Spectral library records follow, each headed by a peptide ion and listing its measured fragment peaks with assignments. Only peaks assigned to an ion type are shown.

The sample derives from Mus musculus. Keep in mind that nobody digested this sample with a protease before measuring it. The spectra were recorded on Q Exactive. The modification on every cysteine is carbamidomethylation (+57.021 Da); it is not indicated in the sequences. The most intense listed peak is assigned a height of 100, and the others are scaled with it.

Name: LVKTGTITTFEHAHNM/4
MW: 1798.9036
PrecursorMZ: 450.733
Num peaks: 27
102.055 16 Imm-E
110.071 81 Imm-H
120.081 100 Imm-F
150.058 18 y_1
159.076 12 internal-TG
175.107 22 internal-TT-CO
185.092 15 internal-TT-H2O
185.164 91 a_2
203.102 19 internal-TT
209.103 19 internal-HA
213.159 20 b_2
228.170 21 internal-VK
247.074 19 y_2-NH3
260.123 20 internal-TGT
264.101 26 y_2
388.218 31 internal-KTGT
401.158 35 y_3
472.195 18 y_4
582.359 29 b_6-H2O
600.370 35 b_6
609.253 31 y_5
738.296 24 y_6
885.362 88 y_7
986.414 59 y_8
1087.460 99 y_9
1459.648 24 y_13
1587.752 22 y_14
Confidence in the match: 99%